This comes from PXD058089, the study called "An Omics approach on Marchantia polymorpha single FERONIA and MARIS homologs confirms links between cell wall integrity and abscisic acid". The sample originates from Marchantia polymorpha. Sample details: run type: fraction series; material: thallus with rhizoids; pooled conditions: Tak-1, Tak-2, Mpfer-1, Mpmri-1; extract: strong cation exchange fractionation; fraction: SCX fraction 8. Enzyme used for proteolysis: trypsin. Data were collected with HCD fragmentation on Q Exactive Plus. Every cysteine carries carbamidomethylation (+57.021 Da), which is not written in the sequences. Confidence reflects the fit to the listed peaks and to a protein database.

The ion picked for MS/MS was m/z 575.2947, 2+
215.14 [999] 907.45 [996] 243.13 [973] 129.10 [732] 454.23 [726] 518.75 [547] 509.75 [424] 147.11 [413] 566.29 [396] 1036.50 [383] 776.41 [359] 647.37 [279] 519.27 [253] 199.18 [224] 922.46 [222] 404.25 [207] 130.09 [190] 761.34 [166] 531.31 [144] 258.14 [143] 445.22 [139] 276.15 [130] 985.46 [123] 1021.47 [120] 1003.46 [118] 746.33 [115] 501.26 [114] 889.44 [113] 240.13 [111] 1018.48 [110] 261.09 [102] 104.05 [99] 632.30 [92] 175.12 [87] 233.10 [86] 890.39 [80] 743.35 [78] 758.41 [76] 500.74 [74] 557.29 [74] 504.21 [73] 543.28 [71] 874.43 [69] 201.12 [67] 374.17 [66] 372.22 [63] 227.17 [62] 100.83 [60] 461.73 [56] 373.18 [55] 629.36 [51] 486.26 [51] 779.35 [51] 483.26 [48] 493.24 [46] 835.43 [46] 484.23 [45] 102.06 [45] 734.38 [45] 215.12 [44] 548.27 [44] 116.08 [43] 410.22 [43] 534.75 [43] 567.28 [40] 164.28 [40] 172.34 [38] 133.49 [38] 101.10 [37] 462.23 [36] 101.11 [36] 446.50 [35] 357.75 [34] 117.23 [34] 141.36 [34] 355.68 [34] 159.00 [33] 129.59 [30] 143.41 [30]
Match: IEMEKDKEK (0.99)
PTMs: none
Precursor error: +0.1 ppm
Explained intensity: 75%
Cleavages seen: 7 of 8
From protein: non-specific serine/threonine protein kinase (AXG93_3444s1000, A0A176VZE2)
Location: 188-196
Peak identities: y1 (147.11); y2 (276.15); y3 (404.25); y5 (647.37); y6 (776.41); y7 (907.45); y7 2+ (454.23); y8 (1036.50); y8 2+ (518.75); b2 (243.13); b3 (374.17); b6 (746.33); b7 (874.43); y1-H2O (129.10); y1-NH3 (130.09); y2-H2O (258.14); y4-H2O (501.26); y5-H2O (629.36); y6-H2O (758.41); y7-H2O (889.44); y7-H2O 2+ (445.22); y8-H2O (1018.48); y8-H2O 2+ (509.75); b8-H2O (985.46); b8-H2O 2+ (493.24); a2 (215.14); parent-H2O 2+ (566.29); internal EM-CO (233.10); internal EM (261.09); internal KDK (372.22); internal MEKD (504.21); K immonium (101.11); E immonium (102.06); M immonium (104.05)